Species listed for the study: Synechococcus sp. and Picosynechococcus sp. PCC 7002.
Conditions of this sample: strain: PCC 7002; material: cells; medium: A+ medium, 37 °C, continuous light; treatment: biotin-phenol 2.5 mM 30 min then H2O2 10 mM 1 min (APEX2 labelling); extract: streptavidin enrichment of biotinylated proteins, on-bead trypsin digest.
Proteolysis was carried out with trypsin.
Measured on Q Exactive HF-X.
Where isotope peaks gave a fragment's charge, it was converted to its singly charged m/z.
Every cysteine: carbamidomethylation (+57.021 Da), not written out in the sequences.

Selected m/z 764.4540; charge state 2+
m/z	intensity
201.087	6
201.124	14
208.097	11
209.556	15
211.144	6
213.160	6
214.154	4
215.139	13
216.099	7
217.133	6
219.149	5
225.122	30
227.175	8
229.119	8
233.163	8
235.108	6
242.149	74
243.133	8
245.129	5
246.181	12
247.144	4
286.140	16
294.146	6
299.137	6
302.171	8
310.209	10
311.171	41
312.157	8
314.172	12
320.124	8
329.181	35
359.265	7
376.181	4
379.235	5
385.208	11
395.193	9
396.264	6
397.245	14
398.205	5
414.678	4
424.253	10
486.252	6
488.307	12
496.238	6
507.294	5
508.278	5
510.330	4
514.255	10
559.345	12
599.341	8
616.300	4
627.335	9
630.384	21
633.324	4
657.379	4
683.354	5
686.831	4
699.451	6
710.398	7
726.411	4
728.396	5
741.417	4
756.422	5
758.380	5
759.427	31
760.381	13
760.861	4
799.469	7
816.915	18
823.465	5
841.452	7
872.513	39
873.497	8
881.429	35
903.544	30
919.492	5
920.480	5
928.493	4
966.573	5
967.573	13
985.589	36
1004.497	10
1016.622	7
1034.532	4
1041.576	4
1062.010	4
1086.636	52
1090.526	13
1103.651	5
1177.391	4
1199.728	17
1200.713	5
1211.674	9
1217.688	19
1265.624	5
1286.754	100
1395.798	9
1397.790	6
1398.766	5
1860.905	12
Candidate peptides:
1. LQSLTLLEAAELVK (high)
Modified residues: none
Theoretical neutral mass: 1526.8920 Da
Share of listed intensity explained: 55%
Bonds covered: 11 of 13
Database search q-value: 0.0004
Peak assignments: internal EA = 201.09, internal SL = 201.12, internal LV = 213.16, a2+ = 214.15, internal LT = 215.14, internal QS = 216.10, b2-NH3+ = 225.12, internal LL = 227.18, b2+ = 242.15, internal LE = 243.13, y2+ = 246.18, internal SLT = 302.17, b3-H2O+ = 311.17, b3-NH3+ = 312.16, internal LEA = 314.17, b3+ = 329.18, y3+ = 359.27, internal LEAA = 385.21, b4-H2O+ = 424.25, y4+ = 488.31, y5+ = 559.35, y6+ = 630.38, y7-H2O+ = 741.42, y7+ = 759.43, y8+ = 872.51, y9-H2O+ = 967.57, y9+ = 985.59, y10+ = 1086.64, y11+ = 1199.73, y12+ = 1286.75, y13-NH3+ = 1397.79